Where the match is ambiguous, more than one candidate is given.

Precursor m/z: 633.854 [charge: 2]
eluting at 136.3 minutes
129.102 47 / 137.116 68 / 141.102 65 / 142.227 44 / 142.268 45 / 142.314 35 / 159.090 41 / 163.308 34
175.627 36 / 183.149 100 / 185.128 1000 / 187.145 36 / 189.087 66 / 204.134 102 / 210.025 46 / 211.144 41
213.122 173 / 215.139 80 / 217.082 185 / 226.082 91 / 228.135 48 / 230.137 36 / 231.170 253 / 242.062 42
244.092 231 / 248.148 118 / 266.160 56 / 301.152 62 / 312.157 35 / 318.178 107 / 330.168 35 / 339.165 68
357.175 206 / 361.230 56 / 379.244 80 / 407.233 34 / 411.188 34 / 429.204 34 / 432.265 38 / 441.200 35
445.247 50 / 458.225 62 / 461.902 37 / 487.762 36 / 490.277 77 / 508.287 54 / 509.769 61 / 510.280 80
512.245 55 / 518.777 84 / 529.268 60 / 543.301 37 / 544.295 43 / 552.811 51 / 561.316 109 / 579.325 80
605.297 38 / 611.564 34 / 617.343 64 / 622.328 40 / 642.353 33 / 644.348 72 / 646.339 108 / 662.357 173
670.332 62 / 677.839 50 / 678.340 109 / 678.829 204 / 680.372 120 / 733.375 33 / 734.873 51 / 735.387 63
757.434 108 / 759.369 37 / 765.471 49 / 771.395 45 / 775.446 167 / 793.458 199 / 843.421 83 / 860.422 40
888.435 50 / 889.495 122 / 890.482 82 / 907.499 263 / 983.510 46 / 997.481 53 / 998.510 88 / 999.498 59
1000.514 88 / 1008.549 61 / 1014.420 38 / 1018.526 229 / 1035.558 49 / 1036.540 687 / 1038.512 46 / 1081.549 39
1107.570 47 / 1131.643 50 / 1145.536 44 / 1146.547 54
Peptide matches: {"EK[Label:13C(6)15N(2)]LEATINELV": 0.99}
Monoisotopic mass: 1265.6958 Da
Cleavages seen: 8 of 10
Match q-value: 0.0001
Protein: Thioredoxin (TXN, P10599)
Position in protein: 95-105
Taxon: Homo sapiens
Observed mass: 1265.693 Da
Residues the ladder does not order: E1-K2, L10-V11
Fragment matches:
y2	231.170
b2-H2O	248.148
b2	266.160
int(INE-H2O)	339.165
int(INE)	357.175
b3-H2O	361.230
b3	379.244
b8-H2O++	445.247
int(TINE)	458.225
b4-H2O	490.277
b4	508.287
b9-H2O++	509.769
b9++	518.777
b5-H2O	561.316
b5	579.325
b6-H2O	662.357
b6	680.372
b7-H2O	775.446
b7	793.458
b8-H2O	889.495
b8-NH3	890.482
b8	907.499
a9	1008.549
b9-H2O	1018.526
b9	1036.540

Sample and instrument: Sample organism: Homo sapiens. Sample details: strain: HEK293T; material: cells; extract: FLAG pull-down of PP7-tagged RNA. Protease used: trypsin. Fragmentation was carried out by HCD, with Orbitrap Fusion as the instrument.